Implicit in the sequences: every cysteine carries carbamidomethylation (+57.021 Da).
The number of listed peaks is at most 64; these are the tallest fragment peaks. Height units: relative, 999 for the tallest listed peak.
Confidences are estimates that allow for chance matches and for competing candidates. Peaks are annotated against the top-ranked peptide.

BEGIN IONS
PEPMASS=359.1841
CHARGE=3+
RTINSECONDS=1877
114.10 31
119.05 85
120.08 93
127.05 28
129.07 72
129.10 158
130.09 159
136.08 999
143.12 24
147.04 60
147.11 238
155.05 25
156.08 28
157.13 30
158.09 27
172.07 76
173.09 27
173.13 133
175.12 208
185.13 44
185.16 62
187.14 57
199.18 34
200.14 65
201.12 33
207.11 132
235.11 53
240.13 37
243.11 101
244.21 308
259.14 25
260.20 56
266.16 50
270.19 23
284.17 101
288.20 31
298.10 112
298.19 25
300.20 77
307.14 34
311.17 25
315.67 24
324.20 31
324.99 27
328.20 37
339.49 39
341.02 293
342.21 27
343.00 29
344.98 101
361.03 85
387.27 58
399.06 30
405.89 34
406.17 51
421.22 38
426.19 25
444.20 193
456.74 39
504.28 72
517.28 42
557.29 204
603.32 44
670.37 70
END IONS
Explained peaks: 129.07 = AG internal | 129.10 = y1-H2O | 130.09 = y1-NH3 | 136.08 = imm. Y | 147.11 = y1 | 172.07 = GN internal | 207.11 = a2 | 235.11 = b2 | 243.11 = AGN internal | 266.16 = y2-H2O | 284.17 = y2 | 298.10 = CH internal | 406.17 = b4 | 421.22 = y7(2+) | 426.19 = y3-H2O | 444.20 = y3 | 456.74 = y8(2+) | 557.29 = y4 | 670.37 = y5
Best match: YAGNIICHK
Conf.: 0.99
Alternatives: -
Chemical formula: C47H74N14O13S
Calculated mass: 1074.5280 Da
Intensity explained: 51%
Bond coverage: 7 of 8
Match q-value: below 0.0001
Precursor neutral mass: 1074.530 Da
Stretches of unproven order: G3-N4

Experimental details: organism=Entamoeba histolytica HM-1:IMSS. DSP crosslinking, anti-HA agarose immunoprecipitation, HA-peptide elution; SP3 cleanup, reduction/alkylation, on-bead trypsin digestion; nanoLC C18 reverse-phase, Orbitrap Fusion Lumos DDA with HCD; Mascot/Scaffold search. Conditions of this sample: strain: HM-1:IMSS; material: trophozoites; genotype: HA-EhRacM overexpression; treatment: DSP crosslinking; medium: BIS medium; extract: anti-HA co-immunoprecipitation eluate. Digestion protease: trypsin. Note that the instrument was Orbitrap Fusion Lumos.